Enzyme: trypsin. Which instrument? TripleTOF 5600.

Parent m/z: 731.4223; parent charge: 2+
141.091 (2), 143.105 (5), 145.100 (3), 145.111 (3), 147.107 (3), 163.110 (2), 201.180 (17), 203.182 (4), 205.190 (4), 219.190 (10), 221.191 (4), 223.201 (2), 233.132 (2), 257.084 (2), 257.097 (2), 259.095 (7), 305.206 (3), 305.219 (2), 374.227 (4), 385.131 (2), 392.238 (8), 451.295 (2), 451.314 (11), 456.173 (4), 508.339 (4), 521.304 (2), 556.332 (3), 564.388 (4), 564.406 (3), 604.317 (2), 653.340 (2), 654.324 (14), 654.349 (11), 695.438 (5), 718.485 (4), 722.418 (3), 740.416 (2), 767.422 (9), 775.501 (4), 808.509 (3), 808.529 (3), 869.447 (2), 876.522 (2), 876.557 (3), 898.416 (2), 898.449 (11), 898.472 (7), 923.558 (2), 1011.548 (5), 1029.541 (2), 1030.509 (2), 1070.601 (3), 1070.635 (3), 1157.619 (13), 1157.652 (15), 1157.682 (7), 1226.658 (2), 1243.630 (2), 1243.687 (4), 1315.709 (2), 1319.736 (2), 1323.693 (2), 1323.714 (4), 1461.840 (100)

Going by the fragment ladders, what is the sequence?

The precursor's neutral mass is 1460.830 Da, given m/z 731.4223 and charge 2+.

The y-ion series, read from the C-terminus, with a start of 19.018 (water plus a proton):
y1 451.314: +432.296 = K(+304.21)
y2 564.406: +113.092 = L/I
y3 695.438: +131.032 = M
y4 808.529: +113.091 = L/I
y5 923.558: +115.029 = D
y6 1070.635: +147.077 = F
What remains between the final y ion and the whole peptide (MH+)? 391.20 = S with the terminal +304.21

From the N-terminus, the b series, with one proton (1.007) as its origin:
b1 392.238: +391.231 = S with the terminal +304.21
b3 654.349: +262.111 = a gap, perhaps D + F
b4 767.422: +113.073 = L/I
b5 898.472: +131.050 = M
b6 1011.548: +113.076 = L/I
(MH+ - H2O) less the final b ion: 432.28 = K(+304.21)

This spectrum was matched to (+304.21)-SFDLMLK(+304.21), which has a computed mass of 1460.852 Da. These steps cannot tell L from I.

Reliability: 99%
Ions assigned:
392.238  b1
451.314  y1
521.304  b2-H2O
564.406  y2
654.349  b3
695.438  y3
722.418  p-H2O²⁺
767.422  b4
808.529  y4
898.472  b5
923.558  y5
1011.548  b6
1070.635  y6